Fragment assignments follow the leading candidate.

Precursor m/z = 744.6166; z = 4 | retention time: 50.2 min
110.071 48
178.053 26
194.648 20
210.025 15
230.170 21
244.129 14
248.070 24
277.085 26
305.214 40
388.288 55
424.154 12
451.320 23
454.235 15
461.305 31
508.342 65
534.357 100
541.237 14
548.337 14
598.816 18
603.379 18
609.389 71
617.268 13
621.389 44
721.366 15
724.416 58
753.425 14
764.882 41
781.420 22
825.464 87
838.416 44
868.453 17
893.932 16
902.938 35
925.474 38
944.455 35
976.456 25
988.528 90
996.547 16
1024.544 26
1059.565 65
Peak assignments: b2 534.36; y6 988.53; y5 825.46; y3 609.39; y7 1059.57; y2 508.34; y4 724.42; H immonium 110.07; b3 621.39; y13(2+) 838.42; y12(2+) 764.88; cleaved tag 305.21; b6 925.47; y14(2+) 902.94; y15-CH4SO(2+) 944.46; internal-M(+15.99)E 277.09; b7 1024.54; y15(2+) 976.46; internal-SC(+57.02) 248.07; y1 451.32; b4 781.42; b3-H2O 603.38; y8(2+) 598.82; b5 868.45; y14-H2O(2+) 893.93; a7 996.55; y11(2+) 721.37; b6-H2O(2+) 454.24; internal-SGV 244.13; a4 753.43; internal-M(+15.99)EF 424.15
Leading candidate: TK(+304.21)SC(+57.02)SGVM(+15.99)EFSTSGHAYTDTGK(+304.21)
Reliability: 98%
Molecular formula: C113[13C]14H201N29[15N]4O44S2
Precursor error: +2.5 ppm
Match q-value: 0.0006
Species: Mus musculus
Observed mass: 2974.437 Da
Residues the ladder does not order: T1-K2, T12-G14

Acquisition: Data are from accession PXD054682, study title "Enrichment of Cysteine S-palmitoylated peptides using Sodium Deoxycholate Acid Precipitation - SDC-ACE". Species listed for the study: Acyrthosiphon pisum and Mus musculus. Experimental condition: material: tissue membrane protein fraction (pooled TMT mix of six tissues); tmt channels: kidney, heart, brain, liver, brown adipose tissue, white adipose tissue (2 replicates each), tissue mixture; extract: SDC-ACE enriched de-palmitoylated peptides; method: TMTpro labelling, high pH RP fractionation, Orbitrap Exploris 480, HCD; fraction: high pH fraction 04. The digestion used trypsin. Ions fragmented via HCD.